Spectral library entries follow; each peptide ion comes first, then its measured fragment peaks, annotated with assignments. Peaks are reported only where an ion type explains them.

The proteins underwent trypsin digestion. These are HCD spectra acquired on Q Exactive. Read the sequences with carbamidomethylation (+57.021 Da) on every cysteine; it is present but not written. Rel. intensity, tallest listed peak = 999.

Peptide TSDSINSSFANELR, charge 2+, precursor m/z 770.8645
158.092 38 y1-NH3
161.091 164 a2
171.076 116 b2-H2O
173.127 82 internal-SI-CO
175.118 313 y1
189.086 260 b2
201.123 127 internal-SI
202.081 97 internal-NS
203.066 135 internal-SD
272.087 86 internal-SDS-H2O
286.102 181 b3-H2O
288.202 258 y2
290.097 82 internal-SDS
304.112 161 b3
357.173 42 internal-NEL
373.133 380 b4-H2O
391.144 284 b4
486.219 79 b5-H2O
531.288 120 y4
602.323 175 y5
749.390 248 y6
836.425 364 y7
906.432 41 y8-NH3
923.455 402 y8
1019.490 134 y9-H2O
1020.478 184 y9-NH3
1037.496 999 y9
1150.580 179 y10
1237.611 152 y11
1352.639 94 y12
1353.646 109 y12 iso1
Posterior probability: 0.99

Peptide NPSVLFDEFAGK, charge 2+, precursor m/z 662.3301
187.107 999 y2-NH3
195.075 211 b2-NH3
204.133 247 y2
212.101 552 b2
275.169 230 y3
281.123 455 b3-H2O
392.142 125 internal-FDE
422.238 93 y4
551.274 252 y5
666.305 345 y6
813.366 607 y7
908.453 87 y8-H2O
926.455 635 y8
1025.526 102 y9
1112.545 340 y10
Posterior probability: 0.99

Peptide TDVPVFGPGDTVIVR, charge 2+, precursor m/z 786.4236
169.132 788 internal-VP-CO
173.127 48 internal-TV-CO
175.118 221 y1
189.085 56 a2
197.127 619 internal-VP
201.122 159 internal-TV
217.080 382 b2
270.105 36 internal-PGD
274.185 38 y2
316.147 123 b3
327.128 36 internal-GPGD
344.193 157 internal-PVF
385.205 31 a4
387.266 53 y3
401.214 44 internal-PVFG
413.198 192 b4
428.743 40 y8^2
457.251 45 y9^2
530.792 34 y10^2
587.383 261 y5
628.845 126 y12^2
629.347 189 y12^2 iso1
856.482 504 y8
913.503 784 y9
1060.569 999 y10
1159.646 201 y11
1256.695 492 y12
Posterior probability: 0.99

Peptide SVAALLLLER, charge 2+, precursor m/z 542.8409
158.090 43 y1-NH3
159.112 999 a2
175.118 265 y1
185.126 32 internal-AL
187.106 504 b2
199.179 54 internal-LL-CO
215.137 65 internal-LE-CO
227.173 135 internal-LL
243.132 41 internal-LE
256.165 70 internal-AAL
258.143 395 b3
304.159 45 y2
311.170 54 b4-H2O
329.181 50 b4
400.211 41 y3-NH3
417.244 153 y3
424.252 57 b5-H2O
530.326 357 y4
643.407 390 y5
756.490 339 y6
827.531 305 y7
898.561 715 y8
Posterior probability: 0.99